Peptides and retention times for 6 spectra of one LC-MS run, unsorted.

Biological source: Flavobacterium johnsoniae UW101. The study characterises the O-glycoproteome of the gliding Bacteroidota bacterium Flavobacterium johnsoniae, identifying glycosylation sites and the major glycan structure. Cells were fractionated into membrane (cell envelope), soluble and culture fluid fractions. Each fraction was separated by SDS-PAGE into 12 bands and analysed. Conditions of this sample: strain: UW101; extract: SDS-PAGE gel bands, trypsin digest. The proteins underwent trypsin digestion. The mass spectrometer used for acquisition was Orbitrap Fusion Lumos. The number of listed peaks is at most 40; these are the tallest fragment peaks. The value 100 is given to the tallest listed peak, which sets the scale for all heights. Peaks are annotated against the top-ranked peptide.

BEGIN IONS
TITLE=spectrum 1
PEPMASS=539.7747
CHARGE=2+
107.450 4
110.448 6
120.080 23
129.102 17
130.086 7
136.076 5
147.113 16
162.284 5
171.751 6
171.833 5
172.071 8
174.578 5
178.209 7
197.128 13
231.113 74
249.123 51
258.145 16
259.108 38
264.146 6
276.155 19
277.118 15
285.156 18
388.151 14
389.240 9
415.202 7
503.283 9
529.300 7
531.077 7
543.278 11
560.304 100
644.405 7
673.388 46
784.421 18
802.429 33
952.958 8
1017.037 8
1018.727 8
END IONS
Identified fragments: 120.080 immonium F | 129.102 y1-18 | 130.086 y1-17 | 147.113 y1 | 172.071 GN internal | 249.123 a2 | 258.145 y2-18 | 259.108 b2-18 | 276.155 y2 | 277.118 b2 | 285.156 IGN internal | 388.151 b3-18 | 389.240 y3 | 503.283 y4 | 543.278 y5-17 | 560.304 y5 | 673.388 y6 | 784.421 y7-18 | 802.429 y7
Likeliest peptide: EFEIGNIEK, probability 0.99
Eluted at 32.1 min

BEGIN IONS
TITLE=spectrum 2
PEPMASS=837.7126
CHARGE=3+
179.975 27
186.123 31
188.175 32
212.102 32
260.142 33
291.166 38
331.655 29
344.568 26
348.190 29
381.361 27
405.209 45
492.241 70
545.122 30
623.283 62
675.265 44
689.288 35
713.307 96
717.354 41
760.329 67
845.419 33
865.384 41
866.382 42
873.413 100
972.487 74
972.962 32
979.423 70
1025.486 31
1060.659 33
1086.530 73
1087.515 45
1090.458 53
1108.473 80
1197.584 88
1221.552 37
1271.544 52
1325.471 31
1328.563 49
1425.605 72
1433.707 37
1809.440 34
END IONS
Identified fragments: 186.123 y2-18 | 212.102 NP internal | 260.142 b2 | 291.166 y3 | 348.190 y4 | 405.209 y5 | 492.241 y6 | 623.283 y7 | 689.288 b6 | 713.307 y14^2 | 760.329 b7 | 845.419 a8 | 865.384 y9 | 866.382 y9+i | 873.413 b8 | 972.487 b9 | 979.423 y10 | 1086.530 b10 | 1090.458 y11-18 | 1108.473 y11 | 1271.544 y12 | 1328.563 y13 | 1425.605 y14
Likeliest peptide: MKEDGQAIVNPGYENNQMSGGSGK, probability 0.99
Eluted at 25.7 min

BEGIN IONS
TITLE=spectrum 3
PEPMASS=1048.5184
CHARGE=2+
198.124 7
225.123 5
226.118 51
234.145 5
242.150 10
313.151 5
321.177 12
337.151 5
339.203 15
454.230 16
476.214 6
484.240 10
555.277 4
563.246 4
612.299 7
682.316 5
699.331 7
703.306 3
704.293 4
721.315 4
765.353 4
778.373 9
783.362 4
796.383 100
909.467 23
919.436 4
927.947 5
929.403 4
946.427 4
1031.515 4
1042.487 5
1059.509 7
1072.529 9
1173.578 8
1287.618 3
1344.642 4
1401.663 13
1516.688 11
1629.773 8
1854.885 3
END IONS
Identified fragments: 198.124 QP-28 internal | 225.123 b2-17 | 226.118 QP internal | 234.145 y2 | 242.150 b2 | 313.151 PSGA internal | 321.177 y3 | 339.203 b3 | 454.230 PQID internal | 476.214 PSGAY internal | 484.240 y4 | 555.277 y5 | 563.246 PSGAYS internal | 612.299 y6 | 699.331 y7 | 778.373 y8-18 | 796.383 y8 | 909.467 y9 | 919.436 y18-17^2 | 927.947 y18^2 | 1072.529 y10 | 1173.578 y11 | 1287.618 y12 | 1344.642 y13 | 1401.663 y14 | 1516.688 y15 | 1629.773 y16 | 1854.885 y18
Likeliest peptide: LQPQIDGGNTYLPSGAYSSK, probability 0.99
Eluted at 33.9 min

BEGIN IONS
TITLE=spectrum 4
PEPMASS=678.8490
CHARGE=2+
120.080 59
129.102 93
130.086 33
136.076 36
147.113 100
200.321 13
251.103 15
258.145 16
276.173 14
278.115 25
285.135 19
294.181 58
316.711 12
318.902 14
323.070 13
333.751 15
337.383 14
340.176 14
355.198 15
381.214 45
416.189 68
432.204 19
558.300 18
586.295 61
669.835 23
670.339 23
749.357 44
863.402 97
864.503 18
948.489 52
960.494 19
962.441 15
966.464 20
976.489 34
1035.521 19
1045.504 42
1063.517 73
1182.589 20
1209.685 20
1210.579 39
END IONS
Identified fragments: 120.080 immonium F | 129.102 y1-18 | 130.086 y1-17 | 136.076 immonium Y | 147.113 y1 | 276.173 y2-18 | 278.115 YN internal | 285.135 b6-17^2 | 294.181 y2 | 381.214 y3 | 416.189 b4 | 432.204 b8^2 | 558.300 a6 | 586.295 b6 | 670.339 precursor-17^2 | 749.357 b7 | 863.402 b8 | 948.489 a9 | 976.489 b9 | 1035.521 a10 | 1045.504 b10-18 | 1063.517 b10 | 1182.589 y11-18 | 1210.579 b11
Likeliest peptide: RSGDGIYNLSFK, probability 0.99
Eluted at 29.8 min

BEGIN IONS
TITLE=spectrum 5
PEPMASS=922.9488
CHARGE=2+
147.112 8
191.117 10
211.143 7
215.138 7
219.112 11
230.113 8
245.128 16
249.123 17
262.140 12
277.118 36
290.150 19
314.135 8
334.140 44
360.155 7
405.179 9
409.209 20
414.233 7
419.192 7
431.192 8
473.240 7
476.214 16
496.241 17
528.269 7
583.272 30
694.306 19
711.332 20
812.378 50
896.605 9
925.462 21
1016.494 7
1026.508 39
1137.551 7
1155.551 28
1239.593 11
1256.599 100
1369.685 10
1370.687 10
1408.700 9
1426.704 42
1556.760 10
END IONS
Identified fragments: 147.112 y1 | 191.117 AF-28 internal | 215.138 IT internal | 219.112 AF internal | 230.113 TQ internal | 249.123 FE-28 internal | 262.140 y2 | 277.118 FE internal | 290.150 b3 | 334.140 FEG internal | 405.179 AFEG internal | 409.209 y3 | 419.192 b4 | 476.214 b5 | 496.241 y4 | 583.272 y5 | 694.306 y6-17 | 711.332 y6 | 812.378 y7 | 925.462 y8 | 1026.508 y9 | 1137.551 y10-18 | 1155.551 y10 | 1256.599 y11 | 1369.685 y12 | 1370.687 y12+i | 1408.700 y13-18 | 1426.704 y13
Likeliest peptide: AAFEGITETLTQSSFDK, probability 0.99
Eluted at 40.2 min

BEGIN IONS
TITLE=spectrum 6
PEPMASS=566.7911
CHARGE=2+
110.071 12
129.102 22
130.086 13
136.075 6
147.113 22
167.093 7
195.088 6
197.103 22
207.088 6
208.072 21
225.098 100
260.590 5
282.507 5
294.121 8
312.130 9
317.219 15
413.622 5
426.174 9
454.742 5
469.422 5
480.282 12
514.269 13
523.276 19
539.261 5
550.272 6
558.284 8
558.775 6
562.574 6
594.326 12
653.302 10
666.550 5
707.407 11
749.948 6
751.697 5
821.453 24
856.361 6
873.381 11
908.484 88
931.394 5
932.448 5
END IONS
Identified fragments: 110.071 immonium H | 129.102 y1-18 | 130.086 y1-17 | 136.075 immonium Y | 147.113 y1 | 197.103 a2 | 207.088 b2-18 | 225.098 b2 | 294.121 b3-18 | 312.130 b3 | 317.219 y3 | 426.174 b4 | 454.742 y8^2 | 480.282 y4 | 514.269 y9-18^2 | 523.276 y9^2 | 539.261 b5 | 558.284 precursor-17^2 | 594.326 y5 | 653.302 b6 | 707.407 y6 | 821.453 y7 | 856.361 b8-17 | 873.381 b8 | 908.484 y8
Likeliest peptide: SHSNINYGIK, probability 0.99
Eluted at 21.1 min